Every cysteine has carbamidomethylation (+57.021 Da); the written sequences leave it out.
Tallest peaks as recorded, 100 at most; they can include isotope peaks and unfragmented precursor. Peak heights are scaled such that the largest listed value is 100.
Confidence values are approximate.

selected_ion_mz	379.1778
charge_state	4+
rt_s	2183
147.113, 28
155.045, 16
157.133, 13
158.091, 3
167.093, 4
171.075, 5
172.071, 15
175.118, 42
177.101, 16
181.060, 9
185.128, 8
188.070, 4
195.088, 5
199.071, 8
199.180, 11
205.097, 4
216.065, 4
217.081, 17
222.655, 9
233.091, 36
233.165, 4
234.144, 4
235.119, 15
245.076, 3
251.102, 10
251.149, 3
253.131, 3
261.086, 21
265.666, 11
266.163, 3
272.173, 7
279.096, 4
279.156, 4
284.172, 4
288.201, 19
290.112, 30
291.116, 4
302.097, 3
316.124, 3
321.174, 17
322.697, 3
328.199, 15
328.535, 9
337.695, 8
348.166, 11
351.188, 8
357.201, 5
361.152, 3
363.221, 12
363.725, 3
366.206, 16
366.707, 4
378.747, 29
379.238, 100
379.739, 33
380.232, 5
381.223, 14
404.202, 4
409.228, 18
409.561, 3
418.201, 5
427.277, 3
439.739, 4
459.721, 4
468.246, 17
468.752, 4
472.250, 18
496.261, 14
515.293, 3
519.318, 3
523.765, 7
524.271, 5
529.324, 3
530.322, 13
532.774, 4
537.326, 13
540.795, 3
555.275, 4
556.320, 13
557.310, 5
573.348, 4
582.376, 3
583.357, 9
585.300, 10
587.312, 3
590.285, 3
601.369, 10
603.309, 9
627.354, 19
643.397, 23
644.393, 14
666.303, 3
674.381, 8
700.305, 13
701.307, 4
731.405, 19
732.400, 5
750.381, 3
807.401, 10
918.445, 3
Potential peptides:
  GNYDEGFGHRPHK [99%]
Modifications: none; Elemental formula: C66H92N22O20; Precursor mass error: -2.5 ppm; Intensity explained: 19%; Protein: LIM domain and actin-binding protein 1 (LIMA1, Q9UHB6); Residues whose order the peaks leave open: G1-N2
Peak assignments: 147.113 = y1+, 155.045 = b2-NH3+, 172.071 = b2+, 284.172 = y2+, 302.097 = internal-DEG, 337.695 = y5++, 351.188 = internal-GHR, 366.206 = y6++, 366.707 = y6++ isotope, 381.223 = y3+, 439.739 = y7++, 468.246 = y8++, 468.752 = y8++ isotope, 523.765 = y9-H2O++, 524.271 = y9-H2O++ isotope, 532.774 = y9++, 537.326 = y4+, 590.285 = y10++, 674.381 = y5+, 731.405 = y6+

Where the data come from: Sample origin: Homo sapiens. Experimental condition: material: primary meningeal cells; extract: tryptic digest, total proteome. Protein cleavage by trypsin. Instrument for these spectra: Q Exactive HF.